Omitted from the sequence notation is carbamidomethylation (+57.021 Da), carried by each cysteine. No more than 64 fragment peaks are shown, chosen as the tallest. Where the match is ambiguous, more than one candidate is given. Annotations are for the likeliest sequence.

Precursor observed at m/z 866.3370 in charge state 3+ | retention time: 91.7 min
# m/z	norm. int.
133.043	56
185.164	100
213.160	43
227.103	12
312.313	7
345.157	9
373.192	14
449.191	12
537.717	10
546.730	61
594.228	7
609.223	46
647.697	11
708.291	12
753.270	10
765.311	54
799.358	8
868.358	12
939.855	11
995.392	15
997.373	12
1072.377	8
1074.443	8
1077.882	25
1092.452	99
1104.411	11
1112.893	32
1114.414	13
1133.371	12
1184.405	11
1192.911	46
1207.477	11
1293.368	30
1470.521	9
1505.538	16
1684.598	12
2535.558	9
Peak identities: 185.164 a2; 1092.452 y9; 546.730 y9^2+; 133.043 immonium C(cam); 765.311 y6; 1192.911 y20^2+; 609.223 y4; 213.160 b2; 1112.893 y19^2+; 1505.538 b13; 995.392 y8; 373.192 b3; 997.373 y17^2+; 449.191 y3; 227.103 internal PE; 708.291 y5; 1207.477 y10; 1104.411 y19-NH3^2+; 939.855 y16^2+; 1184.405 y20-NH3^2+; 753.270 b13^2+; 537.717 y9-H2O^2+; 345.157 internal LCA; 1074.443 y9-H2O
Ranking:
#1 VLCACN(deam)GHSETCDPETGVCNCR (secure)
Precursor mass error: +0.9 ppm
Matched intensity: 81%
Observed mass: 2595.989 Da

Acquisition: Taxon: Homo sapiens. Recorded for this sample: fraction: 07. For these spectra the fragmentation method was HCD.